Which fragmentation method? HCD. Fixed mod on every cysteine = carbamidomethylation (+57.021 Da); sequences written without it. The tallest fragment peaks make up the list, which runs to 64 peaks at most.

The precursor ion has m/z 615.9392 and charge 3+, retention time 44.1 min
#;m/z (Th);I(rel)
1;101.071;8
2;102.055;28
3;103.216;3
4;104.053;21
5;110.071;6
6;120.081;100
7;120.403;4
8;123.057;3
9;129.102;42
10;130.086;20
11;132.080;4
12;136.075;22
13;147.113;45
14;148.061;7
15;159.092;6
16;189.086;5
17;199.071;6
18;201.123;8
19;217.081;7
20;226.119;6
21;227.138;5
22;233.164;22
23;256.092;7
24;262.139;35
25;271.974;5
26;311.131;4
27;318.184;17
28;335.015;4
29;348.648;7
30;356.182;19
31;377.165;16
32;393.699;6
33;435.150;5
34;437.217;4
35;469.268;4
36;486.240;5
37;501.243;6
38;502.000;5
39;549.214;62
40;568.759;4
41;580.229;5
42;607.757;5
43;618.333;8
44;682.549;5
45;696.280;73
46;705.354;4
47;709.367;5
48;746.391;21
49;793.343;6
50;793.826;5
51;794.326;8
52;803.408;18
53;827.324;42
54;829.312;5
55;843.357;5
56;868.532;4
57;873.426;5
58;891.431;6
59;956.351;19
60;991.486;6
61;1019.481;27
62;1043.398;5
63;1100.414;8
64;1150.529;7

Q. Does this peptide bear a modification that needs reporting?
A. No, nothing to report.

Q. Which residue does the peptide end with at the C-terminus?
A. Lysine, i.e. K.

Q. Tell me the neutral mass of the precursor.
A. It comes to 1844.796 Da, via (m/z − 1.00728) × 3.

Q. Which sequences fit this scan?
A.
* FIRNSQGSEMFGDDDK (0.99)

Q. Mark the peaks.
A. 120.08 -> imm(F), 696.28 -> y6, 549.21 -> y5, 147.11 -> y1, 827.32 -> y7, 129.10 -> y1-H2O, 262.14 -> y2, 102.06 -> imm(E), 1019.48 -> b9, 233.16 -> a2, 746.39 -> b6, 104.05 -> imm(M), 130.09 -> y1-NH3, 956.35 -> y8, 803.41 -> b7, 377.17 -> y3, 101.07 -> imm(Q), 618.33 -> b5, 1100.41 -> y10, 1150.53 -> b10, 348.65 -> y6^2+, 217.08 -> int SE, 501.24 -> b9-H2O^2+, 991.49 -> a9, 199.07 -> int SE-H2O, 393.70 -> b7-NH3^2+, 1043.40 -> y9, 873.43 -> b8-NH3, 486.24 -> int RNSQ, 189.09 -> y3^2+, 435.15 -> int FGDD, 437.22 -> b8-NH3^2+

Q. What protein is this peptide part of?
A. Desmoplakin (DSP, P15924), residues 590 to 605.

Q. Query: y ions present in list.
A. y1, y2, y3, y5, y6, y7, y8, y9 and y10.

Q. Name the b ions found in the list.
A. b5, b6, b7, b9 and b10.